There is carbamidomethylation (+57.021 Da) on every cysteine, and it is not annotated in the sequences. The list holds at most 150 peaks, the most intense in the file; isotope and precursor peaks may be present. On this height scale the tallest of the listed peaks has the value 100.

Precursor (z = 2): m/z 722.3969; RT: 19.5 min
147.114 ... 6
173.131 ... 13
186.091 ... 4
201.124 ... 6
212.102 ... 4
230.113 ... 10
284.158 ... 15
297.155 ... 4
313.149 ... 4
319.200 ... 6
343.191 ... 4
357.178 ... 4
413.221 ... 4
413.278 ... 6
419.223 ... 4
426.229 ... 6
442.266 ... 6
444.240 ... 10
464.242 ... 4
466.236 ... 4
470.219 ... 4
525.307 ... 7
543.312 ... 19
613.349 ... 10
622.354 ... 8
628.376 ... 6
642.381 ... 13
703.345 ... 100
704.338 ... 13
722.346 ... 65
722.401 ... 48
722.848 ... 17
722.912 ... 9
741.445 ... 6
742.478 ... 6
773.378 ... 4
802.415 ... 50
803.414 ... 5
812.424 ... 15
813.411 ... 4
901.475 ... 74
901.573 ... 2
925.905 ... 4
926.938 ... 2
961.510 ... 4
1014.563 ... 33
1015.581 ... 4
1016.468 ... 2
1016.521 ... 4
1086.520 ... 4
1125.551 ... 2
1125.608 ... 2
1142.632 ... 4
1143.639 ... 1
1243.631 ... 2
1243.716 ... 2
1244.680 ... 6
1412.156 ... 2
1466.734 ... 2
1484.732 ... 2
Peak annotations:
| m/z | ion |
|---|---|
| 703.345 | y6 |
| 901.475 | y8 |
| 802.415 | y7 |
| 722.401 | precursor^2+ |
| 1014.563 | y9 |
| 543.312 | b5 |
| 284.158 | b3-H2O |
| 642.381 | b6 |
| 173.131 | a2 |
| 230.113 | int. TQ |
| 525.307 | b5-H2O |
| 741.445 | b7 |
| 147.114 | y1 |
| 201.124 | b2 |
| 442.266 | int. TQLV |
| 803.414 | y7 M+1 |
| 1142.632 | y10 |
| 212.102 | int. TQ-H2O |
| 297.155 | int. PQA |
| 1125.608 | y10-NH3 |
| 1143.639 | y10 M+1 |
Top hit: VTTQLVVPQAMEK
Chance of being right: 0.99
Modifications: none
Formula: C63H110N16O20S
Mass error: -0.7 ppm
Cleavages seen: 7 of 12
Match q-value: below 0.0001
Order not fixed by the main ion series: V1-T2, P8-E12

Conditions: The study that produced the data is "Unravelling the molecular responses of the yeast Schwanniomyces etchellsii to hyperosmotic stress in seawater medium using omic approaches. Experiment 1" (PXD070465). Sample details: organism: Schwanniomyces etchellsii; strain: CECT 11406; material: yeast cells. Protease for the digest: trypsin. Acquisition instrument: TripleTOF 6600+.